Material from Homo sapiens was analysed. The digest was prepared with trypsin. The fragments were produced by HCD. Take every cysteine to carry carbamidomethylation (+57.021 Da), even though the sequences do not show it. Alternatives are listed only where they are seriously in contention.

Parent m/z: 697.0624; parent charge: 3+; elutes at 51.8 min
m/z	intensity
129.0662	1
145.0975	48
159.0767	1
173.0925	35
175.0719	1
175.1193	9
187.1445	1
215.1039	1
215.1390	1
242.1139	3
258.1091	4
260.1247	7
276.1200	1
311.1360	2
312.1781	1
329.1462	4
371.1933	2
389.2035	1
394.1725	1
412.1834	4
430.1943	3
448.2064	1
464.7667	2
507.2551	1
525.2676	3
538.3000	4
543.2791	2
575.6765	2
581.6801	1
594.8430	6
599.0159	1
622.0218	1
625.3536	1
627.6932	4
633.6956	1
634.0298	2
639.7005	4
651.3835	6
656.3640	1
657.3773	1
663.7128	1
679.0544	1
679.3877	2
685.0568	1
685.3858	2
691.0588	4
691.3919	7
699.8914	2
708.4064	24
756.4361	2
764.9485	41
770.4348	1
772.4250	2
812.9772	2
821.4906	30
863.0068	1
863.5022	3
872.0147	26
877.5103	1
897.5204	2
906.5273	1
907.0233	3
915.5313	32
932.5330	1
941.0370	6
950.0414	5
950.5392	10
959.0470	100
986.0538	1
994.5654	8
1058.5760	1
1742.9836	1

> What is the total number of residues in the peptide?
The peptide has 18 residues.

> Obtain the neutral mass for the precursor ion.
2088.165 Da = 3 × (m/z − 1.00728).

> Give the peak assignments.
175.1193 y1 | 312.1781 y2 | 625.3536 y5 | 772.4250 y6 | 464.7667 y7++ | 538.3000 y8++ | 594.8430 y9++ | 651.3835 y10++ | 708.4064 y11++ | 764.9485 y12++ | 821.4906 y13++ | 872.0147 y14++ | 915.5313 y15++ | 959.0470 y16++ | 639.7005 y16+++ | 994.5654 y17++ | 173.0925 b2 | 260.1247 b3 | 448.2064 b5 | 1058.5760 y8-NH3 | 699.8914 y11-NH3++ | 756.4361 y12-NH3++ | 812.9772 y13-NH3++ | 863.0068 y14-H2O++ | 863.5022 y14-NH3++ | 906.5273 y15-H2O++ | 907.0233 y15-NH3++ | 950.0414 y16-H2O++ | 950.5392 y16-NH3++ | 986.0538 y17-NH3++ | 242.1139 b3-H2O | 329.1462 b4-H2O | 430.1943 b5-H2O | 543.2791 b6-H2O | 656.3640 b7-H2O | 145.0975 a2 | 691.0588 precursor-H2O+++ | 691.3919 precursor-NH3+++ | 159.0767 int. AS | 175.0719 int. SS | 187.1445 int. TL-CO | 215.1390 int. TL | 258.1091 int. SST-H2O | 276.1200 int. SST | 389.2035 int. SSTL

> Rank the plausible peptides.
TASSTLLNILFRFGQKHR
Assignment confidence: 0.99